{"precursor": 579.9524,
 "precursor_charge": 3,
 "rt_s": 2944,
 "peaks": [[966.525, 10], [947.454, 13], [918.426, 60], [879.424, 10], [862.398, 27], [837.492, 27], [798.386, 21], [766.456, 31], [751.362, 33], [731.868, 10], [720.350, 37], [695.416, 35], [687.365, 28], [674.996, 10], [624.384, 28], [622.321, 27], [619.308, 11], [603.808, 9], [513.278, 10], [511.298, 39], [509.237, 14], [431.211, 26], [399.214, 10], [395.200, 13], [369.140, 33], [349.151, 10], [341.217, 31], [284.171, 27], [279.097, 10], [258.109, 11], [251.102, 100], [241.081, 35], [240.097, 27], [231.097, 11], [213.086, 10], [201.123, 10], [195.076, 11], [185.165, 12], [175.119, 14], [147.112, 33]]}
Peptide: EEQQQEEAAALVQHK
How sure: 0.98
Other possibilities: none found
Mods: none
Monoisotopic mass: 1736.8329 Da
Backbone bonds with an ion: 8 of 14
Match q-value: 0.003
Order taken from the database: E1-E6, V12-Q13
Fragment annotation: 147.11 [y1] | 284.17 [y2] | 511.30 [y4] | 624.38 [y5] | 695.42 [y6] | 766.46 [y7] | 837.49 [y8] | 966.53 [y9] | 395.20 [y3-NH3] | 603.81 [y11-NH3++] | 731.87 [y13-NH3++] | 241.08 [b2-H2O] | 369.14 [b3-H2O] | 231.10 [a2] | 341.22 [int LVQ]

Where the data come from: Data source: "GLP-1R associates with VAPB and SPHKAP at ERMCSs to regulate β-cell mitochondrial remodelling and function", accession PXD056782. This sample is of Rattus norvegicus origin. Sample details: material: beta cell line (insulinoma cells); extract: anti-FLAG co-immunoprecipitate, on-bead tryptic digest. The proteins underwent trypsin digestion. The instrument in this experiment was Q Exactive; ions were fragmented by HCD.